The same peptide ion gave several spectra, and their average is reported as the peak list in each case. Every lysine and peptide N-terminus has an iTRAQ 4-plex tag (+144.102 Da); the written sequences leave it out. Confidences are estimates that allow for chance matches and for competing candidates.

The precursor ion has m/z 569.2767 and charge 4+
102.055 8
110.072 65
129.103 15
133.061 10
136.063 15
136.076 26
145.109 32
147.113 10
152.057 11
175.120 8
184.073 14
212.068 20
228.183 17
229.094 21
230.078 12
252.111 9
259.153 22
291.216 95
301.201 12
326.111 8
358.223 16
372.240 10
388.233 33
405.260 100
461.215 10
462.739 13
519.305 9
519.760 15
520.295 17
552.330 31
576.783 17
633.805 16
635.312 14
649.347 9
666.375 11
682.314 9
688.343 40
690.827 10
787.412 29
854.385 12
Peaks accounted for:
m/z 291.216: y1
m/z 405.260: y2
m/z 552.330: y3
m/z 666.375: y4
m/z 259.153: b1
m/z 358.223: b2
m/z 688.343: b5
m/z 787.412: b6
m/z 462.739: b7^2
m/z 519.760: b8^2
m/z 576.783: b9^2
m/z 633.805: b10^2
m/z 690.827: b11^2
m/z 388.233: y2-NH3
m/z 649.347: y4-NH3
m/z 682.314: b11-NH3^2
m/z 229.094: internal-NN
m/z 230.078: internal-DN
m/z 252.111: internal-HN
m/z 110.072: H immonium
m/z 145.109: cleaved tag
First choice: NVTDNVHNNNNNNNFNK [99%]
Mods: only the fixed ones
Bond coverage: 13 of 16
Residues the ladder does not order: T3-N5

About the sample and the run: Derived from Plasmodium falciparum. The data were collected using HCD fragmentation.